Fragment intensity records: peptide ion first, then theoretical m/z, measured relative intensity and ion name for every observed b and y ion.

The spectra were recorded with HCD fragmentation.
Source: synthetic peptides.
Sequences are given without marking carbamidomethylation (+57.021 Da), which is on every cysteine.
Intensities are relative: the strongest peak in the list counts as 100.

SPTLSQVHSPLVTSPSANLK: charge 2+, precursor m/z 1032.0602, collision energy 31
147.113 / 20 <y1>
185.092 / 20 <b2>
260.197 / 23 <y2>
286.140 / 23 <b3>
374.240 / 30 <y3>
399.224 / 20 <b4>
445.277 / 13 <y4>
486.256 / 17 <b5>
532.309 / 7 <y5>
614.314 / 33 <b6>
623.843 / 3 <b12^2>
629.362 / 87 <y6>
675.872 / 7 <y13^2>
713.383 / 37 <b7>
716.394 / 37 <y7>
725.407 / 3 <y14^2>
789.436 / 3 <y15^2>
817.441 / 43 <y8>
832.952 / 13 <y16^2>
850.442 / 47 <b8>
889.494 / 7 <y17^2>
916.510 / 13 <y9>
937.474 / 73 <b9>
940.018 / 10 <y18^2>
959.007 / 7 <b19^2>
1029.594 / 3 <y10>
1034.526 / 10 <b10>
1126.647 / 100 <y11>
1147.611 / 10 <b11>
1213.679 / 60 <y12>
1246.679 / 23 <b12>
1347.727 / 10 <b13>
1350.738 / 77 <y13>
1434.759 / 17 <b14>
1449.806 / 20 <y14>
1664.897 / 13 <y16>
1803.924 / 7 <b18>

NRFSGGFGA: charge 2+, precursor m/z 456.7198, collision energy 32
147.076 / 74 <y2>
271.151 / 6 <b2>
294.145 / 5 <y3>
310.151 / 2 <b6^2>
412.196 / 1 <b8^2>
418.220 / 3 <b3>
505.252 / 4 <b4>
562.273 / 7 <b5>
619.295 / 100 <b6>
766.363 / 50 <b7>
823.385 / 23 <b8>

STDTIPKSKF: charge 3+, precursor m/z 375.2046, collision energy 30
166.086 / 16 <y1>
189.087 / 29 <b2>
294.181 / 8 <y2>
303.684 / 33 <y5^2>
304.114 / 10 <b3>
360.226 / 7 <y6^2>
381.213 / 18 <y3>
405.162 / 3 <b4>
410.750 / 2 <y7^2>
468.263 / 9 <y8^2>
509.308 / 10 <y4>
518.787 / 2 <y9^2>
606.361 / 100 <y5>
719.445 / 7 <y6>
820.493 / 3 <y7>

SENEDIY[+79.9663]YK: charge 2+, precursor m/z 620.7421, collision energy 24
147.113 / 6 <y1>
217.082 / 58 <b2>
310.176 / 13 <y2>
331.125 / 10 <b3>
460.167 / 11 <b4>
512.705 / 35 <y7^2>
553.206 / 48 <y3>
575.194 / 9 <b5>
577.226 / 5 <y8^2>
666.290 / 24 <y4>
688.278 / 5 <b6>
781.317 / 56 <y5>
910.359 / 25 <y6>
931.308 / 3 <b7>
1024.402 / 100 <y7>
1094.371 / 1 <b8>

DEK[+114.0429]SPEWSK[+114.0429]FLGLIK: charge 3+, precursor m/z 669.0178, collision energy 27
147.113 / 25 <y1>
245.077 / 27 <b2>
260.197 / 15 <y2>
373.281 / 5 <y3>
400.675 / 2 <b6^2>
430.302 / 34 <y4>
466.800 / 15 <y7^2>
487.215 / 52 <b3>
493.714 / 4 <b7^2>
510.316 / 35 <y8^2>
537.230 / 2 <b8^2>
543.386 / 24 <y5>
574.247 / 23 <b4>
603.356 / 42 <y9^2>
658.299 / 7 <b9^2>
667.877 / 4 <y10^2>
671.299 / 2 <b5>
690.455 / 54 <y6>
716.403 / 80 <y11^2>
731.833 / 3 <b10^2>
759.919 / 100 <y12^2>
788.376 / 4 <b11^2>
800.342 / 21 <b6>
816.886 / 5 <b12^2>
880.988 / 68 <y13^2>
929.970 / 6 <b14^2>
932.593 / 19 <y7>
945.510 / 2 <y14^2>
986.421 / 11 <b7>
1019.625 / 31 <y8>
1073.453 / 4 <b8>
1205.704 / 10 <y9>
1334.747 / 2 <y10>
1431.799 / 7 <y11>

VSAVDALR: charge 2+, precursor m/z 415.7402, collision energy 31
175.119 / 18 <y1>
187.108 / 19 <b2>
258.145 / 7 <b3>
287.171 / 1 <y5^2>
288.203 / 2 <y2>
359.240 / 29 <y3>
474.267 / 43 <y4>
573.336 / 38 <y5>
644.373 / 83 <y6>
731.405 / 100 <y7>

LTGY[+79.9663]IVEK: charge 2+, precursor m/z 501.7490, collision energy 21
147.113 / 3 <y1>
215.139 / 44 <b2>
276.155 / 3 <y2>
375.224 / 2 <y3>
394.683 / 2 <y6^2>
445.207 / 15 <y7^2>
488.308 / 2 <y4>
515.190 / 2 <b4>
727.343 / 1 <b6>
731.338 / 3 <y5>
788.359 / 100 <y6>
856.385 / 2 <b7>
889.407 / 40 <y7>

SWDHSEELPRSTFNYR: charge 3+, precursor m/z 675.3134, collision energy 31
175.119 / 9 <y1>
274.119 / 19 <b2>
389.146 / 5 <b3>
520.767 / 7 <y8^2>
526.204 / 7 <b4>
577.309 / 26 <y9^2>
613.237 / 4 <b5>
641.831 / 18 <y10^2>
706.352 / 25 <y11^2>
742.279 / 4 <b6>
749.868 / 88 <y12^2>
787.373 / 7 <y6>
818.397 / 74 <y13^2>
843.879 / 4 <b14^2>
871.322 / 7 <b7>
875.911 / 100 <y14^2>
984.406 / 4 <b8>

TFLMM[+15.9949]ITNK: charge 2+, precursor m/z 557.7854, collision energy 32
147.113 / 9 <y1>
249.123 / 87 <b2>
261.156 / 21 <y2>
362.207 / 39 <b3>
377.185 / 4 <y6^2>
433.727 / 8 <y7^2>
475.287 / 16 <y4>
507.262 / 3 <y8^2>
622.323 / 33 <y5>
640.283 / 2 <b5>
753.367 / 75 <b6>
866.447 / 100 <y7>
1013.516 / 5 <y8>